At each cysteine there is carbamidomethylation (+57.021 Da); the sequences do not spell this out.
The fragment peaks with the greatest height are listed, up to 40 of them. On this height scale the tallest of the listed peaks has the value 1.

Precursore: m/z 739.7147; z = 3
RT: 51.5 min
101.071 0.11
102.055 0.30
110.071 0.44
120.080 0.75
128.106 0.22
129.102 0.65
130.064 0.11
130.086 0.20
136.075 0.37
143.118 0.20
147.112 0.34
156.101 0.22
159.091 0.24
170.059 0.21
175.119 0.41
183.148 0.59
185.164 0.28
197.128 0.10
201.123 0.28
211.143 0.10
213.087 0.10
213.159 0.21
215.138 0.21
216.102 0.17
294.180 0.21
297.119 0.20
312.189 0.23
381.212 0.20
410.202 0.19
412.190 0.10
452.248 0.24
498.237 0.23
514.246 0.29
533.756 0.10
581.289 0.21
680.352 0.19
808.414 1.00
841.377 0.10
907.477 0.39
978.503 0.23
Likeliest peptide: (+42.01)-LAPITSDPTEATAVGAVEASFK
Chance of being right: 0.90
Other candidates: -
PTMs: acetylation on the N-terminus
Matched intensity: 52%
Taxon: Homo sapiens
Stretches of unproven order: A2-A13, G15-A16
Assignments:
102.055  imm. E
120.080  imm. F
128.106  a(1)
129.102  y(1)-H2O
130.086  y(1)-NH3
147.112  y(1)
156.101  b(1)
294.180  y(2)
312.189  internal-PIT
381.212  y(3)
452.248  y(4)
514.246  internal-PITSD
581.289  y(5)
680.352  y(6)
808.414  y(8)
907.477  y(9)

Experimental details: Sampled organism(s): Homo sapiens. Recorded for this sample: run type: fraction series; material: post-mortem brain tissue; clinical group: dementia; fraction: ERLIC fraction 12. The protein sample was treated with trypsin for digestion. The spectra were recorded with HCD fragmentation.